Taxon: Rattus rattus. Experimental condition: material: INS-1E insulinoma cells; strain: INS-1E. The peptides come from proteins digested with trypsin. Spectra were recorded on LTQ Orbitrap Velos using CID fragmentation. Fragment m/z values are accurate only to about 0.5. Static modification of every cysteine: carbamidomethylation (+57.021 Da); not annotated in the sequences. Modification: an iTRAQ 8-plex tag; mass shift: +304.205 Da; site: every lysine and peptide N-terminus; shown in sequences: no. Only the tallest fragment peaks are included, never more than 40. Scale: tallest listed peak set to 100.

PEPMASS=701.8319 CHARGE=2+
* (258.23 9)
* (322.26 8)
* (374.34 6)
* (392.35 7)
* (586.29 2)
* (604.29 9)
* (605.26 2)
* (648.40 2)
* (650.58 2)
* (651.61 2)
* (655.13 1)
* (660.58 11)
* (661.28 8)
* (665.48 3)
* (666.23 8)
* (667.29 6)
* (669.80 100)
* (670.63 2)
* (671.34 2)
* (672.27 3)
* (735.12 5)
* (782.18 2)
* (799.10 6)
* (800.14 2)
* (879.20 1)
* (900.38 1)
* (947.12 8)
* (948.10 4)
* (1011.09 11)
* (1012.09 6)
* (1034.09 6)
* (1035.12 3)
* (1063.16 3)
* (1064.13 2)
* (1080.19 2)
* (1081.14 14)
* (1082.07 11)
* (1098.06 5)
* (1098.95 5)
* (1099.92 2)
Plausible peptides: {"SPDQFSDM[Oxidation]R": "99%"}
Chemical formula: C51[13C]7H91N16[15N]O21S; Theoretical neutral mass: 1401.6501 Da; Mass error: -0.6 ppm; Explained intensity: 28%; Backbone bonds with an ion: 4 of 8; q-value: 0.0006; Measured neutral mass: 1401.649 Da; Residues the ladder does not order: P2-D3, F5-D7, M8-R9
What each peak is:
322.26 → y2
392.35 → b1
586.29 → b3-H2O
604.29 → b3
605.26 → b3 iso1
671.34 → y5
782.18 → y6-NH3
799.10 → y6
800.14 → y6 iso1
1011.09 → y8
1012.09 → y8 iso1
1081.14 → b7
1082.07 → b7 iso1